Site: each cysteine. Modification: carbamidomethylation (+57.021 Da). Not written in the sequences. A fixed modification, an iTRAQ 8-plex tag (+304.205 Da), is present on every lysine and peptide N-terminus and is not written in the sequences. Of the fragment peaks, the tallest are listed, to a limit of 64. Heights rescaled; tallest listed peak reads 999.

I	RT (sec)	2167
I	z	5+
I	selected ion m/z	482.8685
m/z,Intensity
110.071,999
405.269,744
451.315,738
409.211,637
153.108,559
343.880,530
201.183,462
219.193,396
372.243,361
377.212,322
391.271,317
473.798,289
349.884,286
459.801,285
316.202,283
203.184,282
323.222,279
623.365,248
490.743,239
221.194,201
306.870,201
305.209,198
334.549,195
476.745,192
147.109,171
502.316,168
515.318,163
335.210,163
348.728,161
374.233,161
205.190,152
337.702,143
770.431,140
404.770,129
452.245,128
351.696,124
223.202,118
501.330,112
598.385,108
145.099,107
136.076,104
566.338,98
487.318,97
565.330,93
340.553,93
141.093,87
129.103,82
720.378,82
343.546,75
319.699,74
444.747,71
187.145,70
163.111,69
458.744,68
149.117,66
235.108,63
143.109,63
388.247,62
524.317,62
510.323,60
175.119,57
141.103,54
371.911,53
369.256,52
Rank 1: M[Oxidation]LHDYIGDKDFK
Probability: 99%
Molecular formula: C88[13C]21H172N25[15N]3O30S
Mass error: -2.9 ppm
Bond coverage: 7 of 11
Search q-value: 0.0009
Neutral mass: 2409.306 Da
Identified fragments:
- 110.07: immonium H
- 136.08: immonium Y
- 305.21: tag ion
- 351.70: b3 2+
- 409.21: b4 2+
- 451.32: y1
- 452.25: b1
- 490.74: b5 2+
- 501.33: b2-CH4SO
- 565.33: b2
- 598.39: y2
- 720.38: int GDKD

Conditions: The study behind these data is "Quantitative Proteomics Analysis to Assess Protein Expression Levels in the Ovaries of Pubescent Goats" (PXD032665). Sampled organism(s): Capra hircus. The sample: strain: Anhui white goat; material: ovary; itraq mix: prepubertal and pubertal ovaries. Cleaved with trypsin. The mass spectrometer used for acquisition was Q Exactive HF.